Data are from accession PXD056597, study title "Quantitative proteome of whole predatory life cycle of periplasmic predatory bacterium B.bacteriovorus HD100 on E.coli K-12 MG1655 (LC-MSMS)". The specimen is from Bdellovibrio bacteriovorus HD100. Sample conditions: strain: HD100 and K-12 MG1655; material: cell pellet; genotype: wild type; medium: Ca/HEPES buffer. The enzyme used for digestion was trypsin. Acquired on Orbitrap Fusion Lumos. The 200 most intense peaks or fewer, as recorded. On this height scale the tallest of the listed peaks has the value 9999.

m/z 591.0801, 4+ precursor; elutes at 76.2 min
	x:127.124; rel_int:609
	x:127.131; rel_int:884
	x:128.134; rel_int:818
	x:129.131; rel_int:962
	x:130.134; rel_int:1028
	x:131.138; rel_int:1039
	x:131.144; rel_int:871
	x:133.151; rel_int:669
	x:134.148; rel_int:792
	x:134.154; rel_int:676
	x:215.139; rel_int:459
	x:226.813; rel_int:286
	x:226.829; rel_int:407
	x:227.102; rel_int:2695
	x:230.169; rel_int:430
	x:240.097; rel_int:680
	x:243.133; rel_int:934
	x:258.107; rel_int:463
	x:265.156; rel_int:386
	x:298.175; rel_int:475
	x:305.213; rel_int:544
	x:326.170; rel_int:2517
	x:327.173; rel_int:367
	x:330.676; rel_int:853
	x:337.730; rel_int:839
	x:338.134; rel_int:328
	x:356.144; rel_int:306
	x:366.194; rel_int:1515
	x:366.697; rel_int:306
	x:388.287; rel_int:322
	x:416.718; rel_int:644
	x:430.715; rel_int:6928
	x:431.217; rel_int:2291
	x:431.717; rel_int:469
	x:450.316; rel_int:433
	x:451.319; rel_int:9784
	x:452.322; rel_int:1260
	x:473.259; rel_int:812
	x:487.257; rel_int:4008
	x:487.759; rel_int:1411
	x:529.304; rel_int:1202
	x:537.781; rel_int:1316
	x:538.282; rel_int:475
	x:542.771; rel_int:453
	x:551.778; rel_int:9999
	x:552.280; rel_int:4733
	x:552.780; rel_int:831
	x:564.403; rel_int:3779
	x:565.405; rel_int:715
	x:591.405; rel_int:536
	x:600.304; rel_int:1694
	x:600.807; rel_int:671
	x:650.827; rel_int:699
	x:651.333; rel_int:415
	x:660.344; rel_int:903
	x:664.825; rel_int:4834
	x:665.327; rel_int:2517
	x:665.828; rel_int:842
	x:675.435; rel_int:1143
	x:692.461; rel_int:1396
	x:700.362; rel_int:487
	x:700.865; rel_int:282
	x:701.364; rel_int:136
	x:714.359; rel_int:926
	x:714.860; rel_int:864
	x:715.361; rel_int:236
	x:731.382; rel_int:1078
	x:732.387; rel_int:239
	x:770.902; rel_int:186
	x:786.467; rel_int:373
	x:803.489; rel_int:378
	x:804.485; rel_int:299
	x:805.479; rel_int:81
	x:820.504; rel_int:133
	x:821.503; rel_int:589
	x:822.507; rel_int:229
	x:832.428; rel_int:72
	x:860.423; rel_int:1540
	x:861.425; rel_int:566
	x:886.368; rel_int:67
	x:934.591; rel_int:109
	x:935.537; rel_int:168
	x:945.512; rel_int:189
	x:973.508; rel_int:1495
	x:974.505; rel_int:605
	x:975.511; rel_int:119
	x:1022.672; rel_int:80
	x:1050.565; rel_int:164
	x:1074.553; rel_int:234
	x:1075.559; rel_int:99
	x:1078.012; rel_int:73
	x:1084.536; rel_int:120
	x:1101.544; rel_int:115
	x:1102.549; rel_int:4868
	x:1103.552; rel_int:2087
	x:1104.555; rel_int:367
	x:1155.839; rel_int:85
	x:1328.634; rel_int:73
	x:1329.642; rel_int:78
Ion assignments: y(1) +K[+304.2071] = 451.319; y(2) +I = 564.403; y(3) +Q = 692.461; y(4) +E = 821.503; y(5) +L = 934.591; b(2) +[+304.2071]-SH = 529.304; b(2)++ = 265.156; b(3) +M = 660.344; b(3)++ = 330.676; b(4) +A = 731.382; b(4)++ = 366.194; b(5) +E = 860.423; b(5)++ = 430.715; b(6) +L = 973.508; b(6)++ = 487.257; b(7) +E = 1102.549; b(7)++ = 551.778; b(8)++ +P = 600.304; b(9) +E = 1328.634; b(9)++ = 664.825; b(10)++ +V = 714.359; b(11)++ +L = 770.902; y(3)-NH3 = 675.435; y(4)-H2O = 803.489; b(7)-H2O = 1084.536; b(7)-H2O++ = 542.771; a(5) = 832.428; a(6) = 945.512; a(7) = 1074.553; EL-CO internal = 215.139; EP internal = 227.102; EQ-H2O internal = 240.097; EL internal = 243.133; EQ internal = 258.107; PEV internal = 326.170; EPE-H2O internal = 338.134; EPE internal = 356.144; whole tag = 305.213; tag reporter = 127.124; tag reporter = 127.131; tag reporter = 128.134; tag reporter = 129.131; tag reporter = 130.134; tag reporter = 131.138; tag reporter = 131.144; tag reporter = 133.151; tag reporter = 134.148; tag reporter = 134.154; PEV internal iso1 = 327.173; b(4)++ iso1 = 366.697; b(5)++ iso1 = 431.217; b(5)++ iso2 = 431.717; y(1) iso1 = 452.322; b(6)++ iso1 = 487.759; b(7)++ iso1 = 552.280; b(7)++ iso2 = 552.780; y(2) iso1 = 565.405; b(8)++ iso1 = 600.807; b(9)++ iso1 = 665.327; b(9)++ iso2 = 665.828; b(10)++ iso1 = 714.860; b(10)++ iso2 = 715.361; b(4) iso1 = 732.387; y(4) iso1 = 822.507; b(5) iso1 = 861.425; b(6) iso1 = 974.505; b(6) iso2 = 975.511; a(7) iso1 = 1075.559; b(7) iso1 = 1103.552; b(7) iso2 = 1104.555; b(9) iso1 = 1329.642
Best candidate: [+304.2071]-SHMAELEPEVLEQIK[+304.2071] (99%)
Elemental formula: C92[13C]14H175N21[15N]4O32S
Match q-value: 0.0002
Species: Bdellovibrio bacteriovorus
Observed mass: 2360.291 Da
Order taken from the database: S1-H2